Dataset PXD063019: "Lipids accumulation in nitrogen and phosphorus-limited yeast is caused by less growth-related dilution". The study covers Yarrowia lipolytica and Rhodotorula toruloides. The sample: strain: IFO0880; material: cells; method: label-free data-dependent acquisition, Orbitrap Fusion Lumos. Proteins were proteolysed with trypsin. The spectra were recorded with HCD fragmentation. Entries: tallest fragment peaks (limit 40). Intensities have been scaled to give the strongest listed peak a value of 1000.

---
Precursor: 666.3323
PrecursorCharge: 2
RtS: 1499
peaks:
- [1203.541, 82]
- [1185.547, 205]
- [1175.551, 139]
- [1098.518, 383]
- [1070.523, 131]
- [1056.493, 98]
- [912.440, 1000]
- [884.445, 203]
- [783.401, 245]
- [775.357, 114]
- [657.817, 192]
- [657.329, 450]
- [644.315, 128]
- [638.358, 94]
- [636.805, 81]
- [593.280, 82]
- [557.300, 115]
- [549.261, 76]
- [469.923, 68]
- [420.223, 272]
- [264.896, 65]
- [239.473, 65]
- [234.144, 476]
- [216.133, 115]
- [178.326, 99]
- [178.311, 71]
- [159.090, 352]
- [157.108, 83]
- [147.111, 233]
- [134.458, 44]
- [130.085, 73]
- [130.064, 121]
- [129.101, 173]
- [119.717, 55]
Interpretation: RPTTTPEEWSK 99%
Modifications: none; Elemental formula: C58H90N16O20; Cleavages seen: 6 of 10; Neutral mass: 1330.650 Da
Assignments:
m/z 147.111: y1
m/z 234.144: y2
m/z 420.223: y3
m/z 549.261: y4
m/z 775.357: y6
m/z 1175.551: y10
m/z 557.300: b5
m/z 783.401: b7
m/z 912.440: b8
m/z 1098.518: b9
m/z 1185.547: b10
m/z 593.280: b10^2+
m/z 129.101: y1-18
m/z 130.085: y1-17
m/z 216.133: y2-18
m/z 884.445: a8
m/z 1070.523: a9
m/z 657.329: precursor-18^2+
m/z 657.817: precursor-17^2+
m/z 159.090: immonium W